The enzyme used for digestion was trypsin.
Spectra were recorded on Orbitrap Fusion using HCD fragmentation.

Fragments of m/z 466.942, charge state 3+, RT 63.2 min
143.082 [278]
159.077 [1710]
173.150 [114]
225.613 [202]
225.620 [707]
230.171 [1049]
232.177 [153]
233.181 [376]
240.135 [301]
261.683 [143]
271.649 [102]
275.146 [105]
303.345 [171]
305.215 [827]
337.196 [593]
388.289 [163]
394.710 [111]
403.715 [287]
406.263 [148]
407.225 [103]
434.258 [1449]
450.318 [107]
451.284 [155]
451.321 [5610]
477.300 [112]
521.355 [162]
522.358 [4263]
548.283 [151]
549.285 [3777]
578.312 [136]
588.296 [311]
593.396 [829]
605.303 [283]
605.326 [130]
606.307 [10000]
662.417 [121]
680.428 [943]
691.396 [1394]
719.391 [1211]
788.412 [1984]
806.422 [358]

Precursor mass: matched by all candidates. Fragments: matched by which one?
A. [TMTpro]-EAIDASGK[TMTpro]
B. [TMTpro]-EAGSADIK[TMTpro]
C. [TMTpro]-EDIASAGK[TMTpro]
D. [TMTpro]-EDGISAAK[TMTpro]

(D)

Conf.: near certain, 99%
Ion assignments:
606.307 → b3
451.321 → y1
522.358 → y2
549.285 → b2
788.412 → b5-H2O
159.077 → int SA
434.258 → b1
691.396 → a4
719.391 → b4
680.428 → y4
593.396 → y3
305.215 → tag ion
806.422 → b5
588.296 → b3-H2O
143.082 → int AA
406.263 → a1
261.683 → y2²⁺
578.312 → a3
662.417 → y4-H2O